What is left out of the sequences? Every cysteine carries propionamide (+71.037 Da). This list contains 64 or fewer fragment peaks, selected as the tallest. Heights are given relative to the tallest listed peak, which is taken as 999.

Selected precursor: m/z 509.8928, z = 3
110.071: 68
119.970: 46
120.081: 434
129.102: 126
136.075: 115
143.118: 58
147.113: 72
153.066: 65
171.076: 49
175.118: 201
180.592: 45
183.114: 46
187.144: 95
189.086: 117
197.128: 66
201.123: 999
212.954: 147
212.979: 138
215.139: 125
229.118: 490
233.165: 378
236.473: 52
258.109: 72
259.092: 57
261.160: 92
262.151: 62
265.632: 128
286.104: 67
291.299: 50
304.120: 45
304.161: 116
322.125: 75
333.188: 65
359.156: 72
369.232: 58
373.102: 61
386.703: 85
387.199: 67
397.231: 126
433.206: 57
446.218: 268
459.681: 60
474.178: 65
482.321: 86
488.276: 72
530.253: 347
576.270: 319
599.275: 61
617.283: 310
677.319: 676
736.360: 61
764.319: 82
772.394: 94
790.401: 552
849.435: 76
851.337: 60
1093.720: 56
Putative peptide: FLEESASM[+15.9949]SPEER
How sure: 99%
Modified residues: oxidation on M8 | Molecular formula: C63H98N16O26S | Precursor mass error: +0.4 ppm | Bond coverage: 8 of 12 | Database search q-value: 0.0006 | From protein: Ubiquitin carboxyl-terminal hydrolase isozyme L3 (UCHL3, Q2TBG8)
Annotation: y1 +R 175.118; y2 +E 304.161; y3 +E 433.206; y4 +P 530.253; y4²⁺ 265.632; y5 +S 617.283; y6 +M[+15.9949] 764.319; b2 +FL 261.160; b6 677.319; y5-H2O 599.275; a2 233.165; imm F 120.081

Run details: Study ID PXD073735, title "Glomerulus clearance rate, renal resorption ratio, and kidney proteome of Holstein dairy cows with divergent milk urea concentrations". The sample analysed here came from Bos taurus. The sample: strain: German Holstein; material: kidney cortex and medulla; medium: total mixed ration, 15% crude protein. Cleaved with trypsin. The mass spectrometer used for acquisition was Q Exactive HF.